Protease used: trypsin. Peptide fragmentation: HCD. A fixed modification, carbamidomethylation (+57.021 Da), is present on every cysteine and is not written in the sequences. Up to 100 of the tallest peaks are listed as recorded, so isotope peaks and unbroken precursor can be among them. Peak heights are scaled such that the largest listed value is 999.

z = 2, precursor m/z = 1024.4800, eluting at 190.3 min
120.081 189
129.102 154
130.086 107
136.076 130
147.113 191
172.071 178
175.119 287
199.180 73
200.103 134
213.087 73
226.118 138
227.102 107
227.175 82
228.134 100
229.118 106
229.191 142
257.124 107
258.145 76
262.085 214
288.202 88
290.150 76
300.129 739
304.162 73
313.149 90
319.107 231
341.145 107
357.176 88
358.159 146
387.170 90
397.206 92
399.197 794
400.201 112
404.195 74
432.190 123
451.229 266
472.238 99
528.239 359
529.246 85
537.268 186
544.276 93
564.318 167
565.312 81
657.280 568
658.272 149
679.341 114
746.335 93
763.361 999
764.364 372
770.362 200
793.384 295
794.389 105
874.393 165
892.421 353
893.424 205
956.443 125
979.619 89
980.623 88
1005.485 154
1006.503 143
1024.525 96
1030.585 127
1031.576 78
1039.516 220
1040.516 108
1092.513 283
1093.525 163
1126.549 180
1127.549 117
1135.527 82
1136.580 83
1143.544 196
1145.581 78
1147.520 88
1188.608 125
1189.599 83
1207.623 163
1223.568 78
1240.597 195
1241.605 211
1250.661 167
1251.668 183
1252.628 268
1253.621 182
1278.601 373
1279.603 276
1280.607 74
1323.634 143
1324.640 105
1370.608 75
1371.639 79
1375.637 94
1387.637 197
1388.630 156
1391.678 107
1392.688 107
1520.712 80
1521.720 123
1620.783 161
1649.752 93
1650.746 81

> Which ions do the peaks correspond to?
{"763.361": "y6", "399.197": "b4", "300.129": "b3", "657.280": "b6", "1278.601": "y10", "764.364": "y6 M+1", "528.239": "b5", "1092.513": "y9", "1279.603": "y10 M+1", "770.362": "b7", "147.113": "y1", "120.081": "imm F", "537.268": "y4", "172.071": "b2", "874.393": "y7-H2O", "1093.525": "y9 M+1", "1005.485": "y8", "129.102": "y1-H2O", "358.159": "int(VEE)", "200.103": "int(AQ)", "956.443": "b8", "1521.720": "y12 M+1", "400.201": "b4 M+1", "130.086": "y1-NH3", "1391.678": "y11", "227.102": "int(EP)", "341.145": "int(PEN)", "1392.688": "y11 M+1", "229.118": "int(VE)", "228.134": "int(QV)", "746.335": "y6-NH3", "1649.752": "y13", "357.176": "int(QVE)", "529.246": "b5 M+1", "1650.746": "y13 M+1", "1520.712": "y12", "258.145": "y2-H2O", "1280.607": "y10 M+2"}

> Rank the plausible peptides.
(carb)-GAQVEEIWSLEPENFEK - 99%

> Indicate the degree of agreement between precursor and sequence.
Referenced to the computed m/z of 1024.4840, the error is -3.9 ppm.

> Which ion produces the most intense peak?
The signal at m/z 763.361 corresponds to y6, namely the last 6 residues (PENFEK), charge 1+.

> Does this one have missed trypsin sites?
No site was missed.

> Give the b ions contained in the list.
b2, b3, b4, b5, b6, b7 and b8.